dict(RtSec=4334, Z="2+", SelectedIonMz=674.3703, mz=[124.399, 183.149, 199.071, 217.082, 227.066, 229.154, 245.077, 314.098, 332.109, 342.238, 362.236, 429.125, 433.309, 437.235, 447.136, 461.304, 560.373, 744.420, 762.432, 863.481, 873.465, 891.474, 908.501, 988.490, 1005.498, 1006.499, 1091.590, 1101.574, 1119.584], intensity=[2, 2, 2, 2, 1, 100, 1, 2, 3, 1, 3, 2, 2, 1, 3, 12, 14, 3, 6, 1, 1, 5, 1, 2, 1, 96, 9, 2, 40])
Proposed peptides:
- (+304.21)-GVVDSEDLPL (confidence 0.75)
- (+304.21)-GVVDSEDIPL (confidence 0.25)
The I/L forms fit the peaks equally well.
Precursor neutral mass: 1346.726 Da
Fragment ions, taking the likeliest candidate:
199.071	internal SE-H2O
217.082	internal SE
227.066	internal ED-H2O
229.154	y2
245.077	internal ED
314.098	internal DSE-H2O
332.109	internal DSE
342.238	y3
362.236	b1
433.309	a2
447.136	internal DSED
461.304	b2
560.373	b3
744.420	b5-H2O
762.432	b5
863.481	a6
873.465	b6-H2O
891.474	b6
988.490	b7-H2O
1006.499	b7
1091.590	a8
1101.574	b8-H2O
1119.584	b8

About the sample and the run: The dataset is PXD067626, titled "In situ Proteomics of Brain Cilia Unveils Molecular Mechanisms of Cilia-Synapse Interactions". The analysed material came from Mus musculus. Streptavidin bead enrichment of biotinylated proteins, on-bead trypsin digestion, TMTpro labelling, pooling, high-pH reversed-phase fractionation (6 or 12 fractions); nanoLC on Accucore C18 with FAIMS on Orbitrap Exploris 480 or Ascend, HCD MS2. Sample details: extract: streptavidin-enriched biotinylated proteins; fraction: fraction 1. Digestion protease: trypsin. The fragmentation method was HCD.